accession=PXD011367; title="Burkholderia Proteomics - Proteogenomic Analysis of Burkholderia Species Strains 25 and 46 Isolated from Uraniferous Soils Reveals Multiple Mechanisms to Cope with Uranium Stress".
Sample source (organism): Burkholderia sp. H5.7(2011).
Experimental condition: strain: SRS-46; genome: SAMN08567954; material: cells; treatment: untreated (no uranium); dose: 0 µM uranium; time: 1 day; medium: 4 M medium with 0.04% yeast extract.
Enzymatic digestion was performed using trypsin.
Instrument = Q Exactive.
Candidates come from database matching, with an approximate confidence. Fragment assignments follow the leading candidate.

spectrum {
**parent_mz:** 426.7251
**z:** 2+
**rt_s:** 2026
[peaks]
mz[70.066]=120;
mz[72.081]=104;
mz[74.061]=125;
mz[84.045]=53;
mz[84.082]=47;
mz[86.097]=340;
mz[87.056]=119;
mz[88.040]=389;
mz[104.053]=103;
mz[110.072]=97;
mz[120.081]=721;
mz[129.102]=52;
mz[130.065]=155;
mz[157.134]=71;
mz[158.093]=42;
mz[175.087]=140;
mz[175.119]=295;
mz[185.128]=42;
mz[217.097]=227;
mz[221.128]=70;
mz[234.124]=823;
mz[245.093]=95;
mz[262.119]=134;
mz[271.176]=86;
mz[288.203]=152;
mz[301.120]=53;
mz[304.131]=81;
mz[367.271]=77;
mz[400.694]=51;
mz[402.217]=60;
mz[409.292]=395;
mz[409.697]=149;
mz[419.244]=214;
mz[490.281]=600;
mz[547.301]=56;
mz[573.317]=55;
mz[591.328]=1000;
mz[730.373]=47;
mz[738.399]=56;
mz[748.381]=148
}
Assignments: y1 at 175.119 | y2 at 288.203 | y3 at 419.244 | y4 at 490.281 | y5 at 591.328 | y6 at 738.399 | b2 at 262.119 | y1-17 at 158.093 | y2-17 at 271.176 | y3-17 at 402.217 | y5-18 at 573.317 | b2-17 at 245.093 | a1 at 87.056 | a2 at 234.124 | int. TAM at 304.131 | T immonium at 74.061 | L/I immonium at 86.097 | M immonium at 104.053 | F immonium at 120.081
Possible peptides:
1. NFTAMLR	almost certain
Modified residues: none | Formula: C37H61N11O10S | Monoisotopic mass: 851.4324 Da | Bonds covered: 6 of 6 | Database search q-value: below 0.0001 | Observed mass: 851.436 Da | Order not fixed by the main ion series: none